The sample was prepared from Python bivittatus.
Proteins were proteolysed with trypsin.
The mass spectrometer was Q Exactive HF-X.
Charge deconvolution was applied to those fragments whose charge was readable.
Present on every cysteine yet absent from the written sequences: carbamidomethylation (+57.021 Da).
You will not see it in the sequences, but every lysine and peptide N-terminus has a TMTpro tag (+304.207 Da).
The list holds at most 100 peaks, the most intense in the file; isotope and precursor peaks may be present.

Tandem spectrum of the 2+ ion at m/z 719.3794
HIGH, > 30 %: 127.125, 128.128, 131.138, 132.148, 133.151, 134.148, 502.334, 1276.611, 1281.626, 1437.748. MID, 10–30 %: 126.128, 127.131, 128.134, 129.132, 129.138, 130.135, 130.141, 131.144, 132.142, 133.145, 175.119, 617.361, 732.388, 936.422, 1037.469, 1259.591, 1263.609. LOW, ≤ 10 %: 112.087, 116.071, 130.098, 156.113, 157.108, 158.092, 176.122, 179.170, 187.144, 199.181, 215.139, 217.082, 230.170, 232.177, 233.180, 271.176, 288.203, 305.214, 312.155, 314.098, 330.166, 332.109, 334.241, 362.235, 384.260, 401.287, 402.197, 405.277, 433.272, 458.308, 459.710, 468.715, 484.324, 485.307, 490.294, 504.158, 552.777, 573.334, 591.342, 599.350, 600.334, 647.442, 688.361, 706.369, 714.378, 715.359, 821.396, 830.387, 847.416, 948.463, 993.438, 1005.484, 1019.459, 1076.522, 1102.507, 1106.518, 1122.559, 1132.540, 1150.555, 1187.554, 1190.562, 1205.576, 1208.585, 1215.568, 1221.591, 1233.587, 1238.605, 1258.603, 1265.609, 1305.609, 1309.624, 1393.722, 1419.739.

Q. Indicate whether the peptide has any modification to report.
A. None to report.

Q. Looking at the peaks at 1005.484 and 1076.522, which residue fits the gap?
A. Observed difference: 71.038. Matching residue: alanine (A). Residue mass: 71.037.

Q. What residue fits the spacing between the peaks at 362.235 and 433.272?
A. The gap amounts to 71.037; the matching residue is alanine (A) at residue mass 71.037.

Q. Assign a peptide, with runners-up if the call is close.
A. GAGTDDDTLIR
Assignment confidence: confident
Alternatives: none

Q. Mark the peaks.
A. 112.087: imm R-NH3, 126.128: reporter, 127.125: reporter, 127.131: reporter, 128.128: reporter, 128.134: reporter, 129.132: reporter, 129.138: reporter, 130.135: reporter, 130.141: reporter, 131.138: reporter, 131.144: reporter, 132.142: reporter, 132.148: reporter, 133.145: reporter, 133.151: reporter, 134.148: reporter, 157.108: y1-H2O, 158.092: y1-NH3, 175.119: y1, 176.122: y1 isotope, 187.144: internal TL-CO, 215.139: internal TL, 217.082: internal TD, 271.176: y2-NH3, 288.203: y2, 305.214: tag ion, 312.155: internal DTL-H2O, 314.098: internal TDD-H2O, 330.166: internal DTL, 332.109: internal TDD, 334.241: a1, 362.235: b1, 384.260: y3-NH3, 401.287: y3, 405.277: a2, 433.272: b2, 484.324: y4-H2O, 485.307: y4-NH3, 490.294: b3, 502.334: y4, 573.334: b4-H2O, 591.342: b4, 599.350: y5-H2O, 600.334: y5-NH3, 617.361: y5, 688.361: b5-H2O, 706.369: b5, 714.378: y6-H2O, 715.359: y6-NH3, 732.388: y6, 821.396: b6, 830.387: y7-NH3, 847.416: y7, 936.422: b7, 948.463: y8, 1005.484: y9, 1019.459: b8-H2O, 1037.469: b8, 1076.522: y10, 1122.559: a9, 1132.540: b9-H2O, 1150.555: b9, 1437.748: precursor

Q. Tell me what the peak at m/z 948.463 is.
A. m/z 948.463, ion y8, the last 8 residues (TDDDTLIR), charge 1+.

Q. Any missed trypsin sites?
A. Missed cleavages: none.